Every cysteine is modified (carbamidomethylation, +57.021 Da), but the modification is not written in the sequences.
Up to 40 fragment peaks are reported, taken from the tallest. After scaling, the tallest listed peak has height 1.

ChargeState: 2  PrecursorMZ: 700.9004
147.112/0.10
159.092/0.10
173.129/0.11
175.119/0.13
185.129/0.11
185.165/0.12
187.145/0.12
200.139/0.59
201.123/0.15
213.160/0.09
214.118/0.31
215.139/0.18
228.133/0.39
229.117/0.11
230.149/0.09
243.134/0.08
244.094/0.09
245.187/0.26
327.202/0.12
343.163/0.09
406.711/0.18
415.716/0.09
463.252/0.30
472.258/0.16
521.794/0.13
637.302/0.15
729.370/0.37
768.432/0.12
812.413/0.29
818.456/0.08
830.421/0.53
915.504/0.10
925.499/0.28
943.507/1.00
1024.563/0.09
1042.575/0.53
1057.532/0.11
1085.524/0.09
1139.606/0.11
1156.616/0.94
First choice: TKGVDEVTIVNIL - high, 99%
Modified residues: none
Mass error: -4.3 ppm
Share of listed intensity explained: 84%
Backbone bonds with an ion: 6 of 12
Neutral mass: 1399.786 Da
Stretches of unproven order: T1-K2, G3-V7
Ions assigned:
147.112/0.10 [n/a]
159.092/0.10 [n/a]
173.129/0.11 [int VT-CO]
175.119/0.13 [n/a]
185.129/0.11 [n/a]
185.165/0.12 [int IV-CO]
187.145/0.12 [int TI-CO]
200.139/0.59 [int NI-CO]
201.123/0.15 [int VT]
213.160/0.09 [int IV]
214.118/0.31 [int VN]
215.139/0.18 [int TI]
228.133/0.39 [int NI]
229.117/0.11 [int EV]
230.149/0.09 [b2]
243.134/0.08 [n/a]
244.094/0.09 [n/a]
245.187/0.26 [y2]
327.202/0.12 [int IVN]
343.163/0.09 [n/a]
406.711/0.18 [b8-H2O++]
415.716/0.09 [b8++]
463.252/0.30 [b9-H2O++]
472.258/0.16 [b9++]
521.794/0.13 [b10++]
637.302/0.15 [n/a]
729.370/0.37 [b7]
768.432/0.12 [n/a]
812.413/0.29 [b8-H2O]
818.456/0.08 [n/a]
830.421/0.53 [b8]
915.504/0.10 [n/a]
925.499/0.28 [b9-H2O]
943.507/1.00 [b9]
1024.563/0.09 [b10-H2O]
1042.575/0.53 [b10]
1057.532/0.11 [n/a]
1085.524/0.09 [n/a]
1139.606/0.11 [n/a]
1156.616/0.94 [b11]

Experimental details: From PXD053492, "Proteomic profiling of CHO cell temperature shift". The sample under study is from Cricetulus griseus. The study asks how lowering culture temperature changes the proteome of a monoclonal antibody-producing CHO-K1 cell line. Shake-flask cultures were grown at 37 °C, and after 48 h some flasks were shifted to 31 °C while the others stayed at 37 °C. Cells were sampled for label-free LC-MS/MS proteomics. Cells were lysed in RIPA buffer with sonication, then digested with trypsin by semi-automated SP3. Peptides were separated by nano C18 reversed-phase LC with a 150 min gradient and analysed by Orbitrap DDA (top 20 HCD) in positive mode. The sample: strain: CHO-K1 (monoclonal antibody producing); material: cells; medium: SFM-II; treatment: temperature shift to 31 °C. The protease used was trypsin. The instrument in this experiment was Orbitrap Eclipse; ions were fragmented by HCD.